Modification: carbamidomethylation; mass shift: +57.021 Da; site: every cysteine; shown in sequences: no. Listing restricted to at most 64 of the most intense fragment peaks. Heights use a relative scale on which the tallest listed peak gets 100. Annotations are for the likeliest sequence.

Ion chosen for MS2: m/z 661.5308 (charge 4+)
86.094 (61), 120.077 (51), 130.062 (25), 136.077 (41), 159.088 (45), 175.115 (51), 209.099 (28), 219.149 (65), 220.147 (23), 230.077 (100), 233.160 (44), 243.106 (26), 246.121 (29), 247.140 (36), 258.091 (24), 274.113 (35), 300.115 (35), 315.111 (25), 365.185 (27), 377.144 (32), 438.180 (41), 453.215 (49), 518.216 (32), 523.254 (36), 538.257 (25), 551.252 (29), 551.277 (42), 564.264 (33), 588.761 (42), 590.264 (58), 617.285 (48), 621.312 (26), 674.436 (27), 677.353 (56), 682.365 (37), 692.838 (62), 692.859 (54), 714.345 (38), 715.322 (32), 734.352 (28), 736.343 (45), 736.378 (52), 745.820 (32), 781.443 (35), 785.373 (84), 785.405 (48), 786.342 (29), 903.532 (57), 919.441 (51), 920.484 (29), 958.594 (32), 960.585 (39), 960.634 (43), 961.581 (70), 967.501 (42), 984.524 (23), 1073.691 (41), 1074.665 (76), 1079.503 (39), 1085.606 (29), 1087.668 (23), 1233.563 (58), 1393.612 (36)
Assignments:
* 453.215 = y3 +YDR
* 590.264 = y4 +H
* 919.441 = y7 +SEI
* 588.761 = y9++ +PC
* 745.820 = y12++ +PCG
* 230.077 = b2 +DN
* 377.144 = b3 +F
* 86.094 = immonium L/I
* 136.077 = immonium Y
Candidate sequences:
1) DNFWEMGDTGPCGPCSEIHYDR, 90%
Modifications: only the fixed ones | Molecular formula: C111H155N31O39S3 | Theoretical neutral mass: 2642.0261 Da | Explained intensity: 18% | Source protein: Alanine--tRNA ligase, cytoplasmic (AARS1, P49588) | Precursor neutral mass: 2642.094 Da | Stretches of unproven order: D1-N2, W4-G10, P11-G13, P14-C15, S16-I18, Y20-R22

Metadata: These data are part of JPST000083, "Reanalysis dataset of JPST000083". The specimen is from Homo sapiens. Digestion protease: trypsin. The measurements were made on TripleTOF 5600.